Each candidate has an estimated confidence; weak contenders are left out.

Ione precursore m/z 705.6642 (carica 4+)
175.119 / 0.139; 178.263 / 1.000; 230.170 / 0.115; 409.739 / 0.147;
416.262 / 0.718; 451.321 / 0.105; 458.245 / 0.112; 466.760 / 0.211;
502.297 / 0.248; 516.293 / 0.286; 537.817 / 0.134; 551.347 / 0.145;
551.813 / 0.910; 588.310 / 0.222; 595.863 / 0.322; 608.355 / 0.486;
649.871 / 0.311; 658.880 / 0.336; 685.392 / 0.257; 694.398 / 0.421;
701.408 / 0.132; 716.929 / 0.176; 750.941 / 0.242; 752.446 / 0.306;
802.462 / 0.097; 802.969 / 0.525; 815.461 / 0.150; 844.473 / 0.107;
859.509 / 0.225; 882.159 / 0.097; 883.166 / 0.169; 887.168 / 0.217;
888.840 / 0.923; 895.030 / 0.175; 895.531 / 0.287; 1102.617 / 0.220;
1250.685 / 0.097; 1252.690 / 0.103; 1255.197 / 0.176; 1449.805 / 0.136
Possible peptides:
1. (tmtpro)-REVENVAITALEGLK(tmtpro)GDLAGR	0.99
Modifications: a TMTpro tag on the N-terminus and a TMTpro tag on K15 | Formula: C110[13C]14H213N31[15N]4O38 | Mass error: +4.1 ppm | Bonds covered: 12 of 20 | Species: Mus musculus | Measured neutral mass: 2818.628 Da | Residues the ladder does not order: R1-E4, G13-K15, G16-D17, L18-G20
Matched peaks: 175.12 y1, 416.26 y4, 588.31 y6, 595.86 y9(2+), 716.93 y11(2+), 752.45 y12(2+), 802.97 y13(2+), 859.51 y14(2+), 895.03 y15(2+), 409.74 b4(2+), 466.76 b5(2+), 516.29 b6(2+), 1102.62 b7, 551.81 b7(2+), 608.36 b8(2+), 658.88 b9(2+), 694.40 b10(2+), 750.94 b11(2+), 815.46 b12(2+), 502.30 y7-17(2+), 458.25 b5-17(2+), 649.87 b9-18(2+), 685.39 b10-18(2+), 701.41 precursor-17(4+), 895.53 y15(2+)+i

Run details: Source organism: Mus musculus. Experimental condition: material: heart. Digested with trypsin. The fragmentation method was HCD, and the measurements were made on Orbitrap Fusion Lumos.